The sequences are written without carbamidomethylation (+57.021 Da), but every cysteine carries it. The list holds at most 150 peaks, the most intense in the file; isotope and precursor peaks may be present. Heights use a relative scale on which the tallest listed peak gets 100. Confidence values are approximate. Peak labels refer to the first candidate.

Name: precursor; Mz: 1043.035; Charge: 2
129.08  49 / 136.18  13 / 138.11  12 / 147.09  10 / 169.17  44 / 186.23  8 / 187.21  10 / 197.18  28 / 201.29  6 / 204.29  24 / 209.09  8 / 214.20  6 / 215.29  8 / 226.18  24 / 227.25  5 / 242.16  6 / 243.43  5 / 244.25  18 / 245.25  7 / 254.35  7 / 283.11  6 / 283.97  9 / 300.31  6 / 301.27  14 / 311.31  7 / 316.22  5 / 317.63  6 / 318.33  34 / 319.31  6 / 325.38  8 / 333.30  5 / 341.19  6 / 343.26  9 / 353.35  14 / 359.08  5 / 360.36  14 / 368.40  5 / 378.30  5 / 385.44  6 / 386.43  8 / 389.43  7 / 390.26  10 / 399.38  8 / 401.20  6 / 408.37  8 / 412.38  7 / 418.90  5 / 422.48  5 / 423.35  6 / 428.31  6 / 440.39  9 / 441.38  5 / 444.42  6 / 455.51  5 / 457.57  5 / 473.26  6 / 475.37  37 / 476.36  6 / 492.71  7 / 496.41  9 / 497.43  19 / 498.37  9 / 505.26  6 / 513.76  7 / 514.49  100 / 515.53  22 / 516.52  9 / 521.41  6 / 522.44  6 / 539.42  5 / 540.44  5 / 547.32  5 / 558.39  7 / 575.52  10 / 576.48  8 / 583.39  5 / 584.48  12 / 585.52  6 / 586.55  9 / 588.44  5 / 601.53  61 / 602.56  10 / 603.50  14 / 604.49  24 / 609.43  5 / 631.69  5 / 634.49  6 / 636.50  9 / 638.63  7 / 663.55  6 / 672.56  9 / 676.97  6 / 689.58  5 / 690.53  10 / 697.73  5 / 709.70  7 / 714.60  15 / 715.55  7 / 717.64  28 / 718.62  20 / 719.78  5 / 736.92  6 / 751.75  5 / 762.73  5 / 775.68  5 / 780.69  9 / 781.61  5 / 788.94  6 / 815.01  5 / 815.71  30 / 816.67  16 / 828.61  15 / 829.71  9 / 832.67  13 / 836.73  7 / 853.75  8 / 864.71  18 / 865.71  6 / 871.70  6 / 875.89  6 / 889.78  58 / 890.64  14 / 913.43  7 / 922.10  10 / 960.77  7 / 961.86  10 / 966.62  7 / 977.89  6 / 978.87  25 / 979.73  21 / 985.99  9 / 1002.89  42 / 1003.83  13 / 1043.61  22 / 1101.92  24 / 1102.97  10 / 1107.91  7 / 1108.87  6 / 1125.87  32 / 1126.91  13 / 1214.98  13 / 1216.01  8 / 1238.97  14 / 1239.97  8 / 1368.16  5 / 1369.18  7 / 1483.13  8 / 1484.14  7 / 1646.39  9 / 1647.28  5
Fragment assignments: immonium Y = 136.18, y1 = 147.09, y2-18 = 186.23, y2-17 = 187.21, y2 = 204.29, b2-18 = 226.18, b2 = 244.25, y3-18 = 300.31, y3-17 = 301.27, y3 = 318.33, y4-18 = 399.38, a4 = 412.38, b4-18 = 422.48, b4-17 = 423.35, b4 = 440.39, y5-18 = 496.41, y5-17 = 497.43, y5 = 514.49, y5+i = 515.53, a5 = 575.52, y6-17 = 584.48, b5-17 = 586.55, y6 = 601.53, y6+i = 602.56, b5 = 603.50, a6 = 690.53, y7 = 714.60, y7+i = 715.55, y8 = 815.71, y8+i = 816.67, y9 = 978.87, y17(2+) = 985.99, y10 = 1125.87, y10+i = 1126.91, y11 = 1238.97, y11+i = 1239.97, y13 = 1483.13, y13+i = 1484.14
Best candidate: DKPVYDELFYTLSPVNGK (99%)
Molecular formula: C97H145N21O30 | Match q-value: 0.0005 | Species: Sus scrofa | Stretches of unproven order: P3-V4, D6-E7, P14-V15

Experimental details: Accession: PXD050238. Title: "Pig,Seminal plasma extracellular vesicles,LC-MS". The analysed material came from Sus scrofa domesticus. Extracellular vesicles isolated from seminal plasma by differential ultracentrifugation and 0.22 µm filtration; lysed in 8 M urea, reduced, alkylated, trypsin-digested by FASP; C18 nano-LC with 12-step separation on Orbitrap Fusion, data-dependent MS/MS. Recorded for this sample: strain: Yorkshire; material: seminal plasma extracellular vesicles; extract: ultracentrifugation-isolated vesicles, urea lysis, FASP trypsin digest. The proteins were cleaved with trypsin. The instrument was Orbitrap Fusion, and the fragmentation method was HCD. Fragment masses are of low resolution, good to about 0.5 m/z.